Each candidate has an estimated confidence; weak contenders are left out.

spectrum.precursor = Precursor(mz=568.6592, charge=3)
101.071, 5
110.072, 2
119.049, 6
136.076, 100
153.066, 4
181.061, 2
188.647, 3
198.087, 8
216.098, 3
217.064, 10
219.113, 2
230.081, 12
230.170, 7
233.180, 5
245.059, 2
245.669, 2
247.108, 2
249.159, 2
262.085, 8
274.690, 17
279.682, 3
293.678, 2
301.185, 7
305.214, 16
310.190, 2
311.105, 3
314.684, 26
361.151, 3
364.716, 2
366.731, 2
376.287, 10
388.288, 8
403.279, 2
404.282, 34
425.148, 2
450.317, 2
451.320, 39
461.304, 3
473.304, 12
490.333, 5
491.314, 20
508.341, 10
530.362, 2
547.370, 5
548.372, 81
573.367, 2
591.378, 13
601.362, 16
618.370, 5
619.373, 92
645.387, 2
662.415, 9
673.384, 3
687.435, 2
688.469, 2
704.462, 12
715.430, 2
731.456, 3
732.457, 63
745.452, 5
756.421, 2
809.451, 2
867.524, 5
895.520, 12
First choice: [TMTpro]-VSQLYM[Oxidation]NPK[TMTpro] 0.99
Modifications: a TMTpro tag on the N-terminus, oxidation on M6 and a TMTpro tag on K9; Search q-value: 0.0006
Peak annotations:
- y1, 451.320
- y2, 548.372
- y2²⁺, 274.690
- y3, 662.415
- y4, 809.451
- b1, 404.282
- b2, 491.314
- b3, 619.373
- b4, 732.457
- b5, 895.520
- y2-H2O, 530.362
- y3-NH3, 645.387
- y4-CH4SO, 745.452
- b2-H2O, 473.304
- b3-H2O, 601.362
- b4-NH3, 715.430
- a1, 376.287
- a3, 591.378
- a4, 704.462
- a5, 867.524
- int(SQ-H2O), 198.087
- int(SQ), 216.098
- int(M[Oxidation]N), 262.085
- int(YM[Oxidation]), 311.105
- int(YM[Oxidation]N), 425.148
- Q immonium, 101.071
- Y immonium, 136.076
- cleaved tag, 305.214

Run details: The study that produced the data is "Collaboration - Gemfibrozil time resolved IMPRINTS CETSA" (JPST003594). Species sampled: Homo sapiens. Sample details: strain: PC3; fraction: 18. The digesting enzyme was trypsin. The instrument was Q Exactive, and the fragmentation method was HCD.